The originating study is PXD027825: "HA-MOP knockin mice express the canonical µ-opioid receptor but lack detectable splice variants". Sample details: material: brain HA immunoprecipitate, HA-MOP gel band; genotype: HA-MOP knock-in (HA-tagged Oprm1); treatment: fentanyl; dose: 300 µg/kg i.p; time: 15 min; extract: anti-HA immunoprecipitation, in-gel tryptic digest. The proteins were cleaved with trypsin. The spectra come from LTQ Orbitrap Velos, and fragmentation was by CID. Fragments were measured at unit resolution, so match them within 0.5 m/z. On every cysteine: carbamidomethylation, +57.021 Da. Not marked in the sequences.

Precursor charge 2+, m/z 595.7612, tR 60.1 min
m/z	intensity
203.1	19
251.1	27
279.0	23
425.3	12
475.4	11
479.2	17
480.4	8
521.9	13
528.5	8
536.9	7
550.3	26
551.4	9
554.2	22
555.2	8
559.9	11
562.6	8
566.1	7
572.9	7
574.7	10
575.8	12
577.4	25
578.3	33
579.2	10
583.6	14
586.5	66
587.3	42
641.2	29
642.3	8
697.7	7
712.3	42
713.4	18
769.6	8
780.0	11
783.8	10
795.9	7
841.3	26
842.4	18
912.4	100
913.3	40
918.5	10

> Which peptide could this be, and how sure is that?
* FMAEASESYR [99%]

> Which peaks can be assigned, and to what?
251.1,a2
279.0,b2
425.3,y3
479.2,b4
550.3,b5
551.4,b5 M+1
554.2,y4
555.2,y4 M+1
586.5,parent-H2O++
641.2,y5
642.3,y5 M+1
712.3,y6
713.4,y6 M+1
841.3,y7
912.4,y8
913.3,y8 M+1

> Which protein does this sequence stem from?
Breast cancer anti-estrogen resistance protein 3 homolog (Bcar3, Q9QZK2), residues 744 to 753.

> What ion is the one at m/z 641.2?
The ion y5 accounts for m/z 641.2: the last 5 residues (SESYR), charge 1+.